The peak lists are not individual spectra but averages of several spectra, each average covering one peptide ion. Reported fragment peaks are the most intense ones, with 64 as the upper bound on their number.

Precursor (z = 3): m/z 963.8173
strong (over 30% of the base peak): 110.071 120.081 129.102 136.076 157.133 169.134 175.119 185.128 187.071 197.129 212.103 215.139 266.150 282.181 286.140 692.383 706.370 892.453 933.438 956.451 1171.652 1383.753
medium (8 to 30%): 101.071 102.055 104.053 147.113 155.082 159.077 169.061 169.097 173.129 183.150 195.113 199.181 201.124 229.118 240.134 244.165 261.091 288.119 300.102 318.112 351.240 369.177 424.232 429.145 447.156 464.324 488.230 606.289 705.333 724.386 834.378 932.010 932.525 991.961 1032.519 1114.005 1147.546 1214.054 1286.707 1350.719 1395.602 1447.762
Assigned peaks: y1 +K = 147.113; y4 +HGM[+15.9949] = 488.230; y8 = 956.451; y12 = 1350.719; y13 +P = 1447.762; y13^2 = 724.386; b2 +EG = 187.071; b3 +M = 318.112; b4 +E = 447.156; y1-H2O = 129.102; y4-CH4SO = 424.232; y8-CH4SO = 892.453; y12-CH4SO = 1286.707; y13-CH4SO = 1383.753; y13-CH4SO^2 = 692.383; b2-H2O = 169.061; b3-H2O = 300.102; b4-H2O = 429.145; a1 = 102.055; a2 = 159.077; int. PPA = 266.150; int. PAL = 282.181; int. TGE = 288.119; int. PIEEH = 606.289; imm Q = 101.071; imm M = 104.053; imm H = 110.071
Putative peptide: EGMELTQGPVTGELPPALLPIEEHGM[+15.9949]K 90%
Matched intensity: 43%
From protein: Ribosomal RNA large subunit methyltransferase I (rlmI, P75876)
Protein positions: 165-191
Species: Escherichia coli

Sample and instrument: The sample comes from Escherichia coli. How were the ions fragmented? By HCD.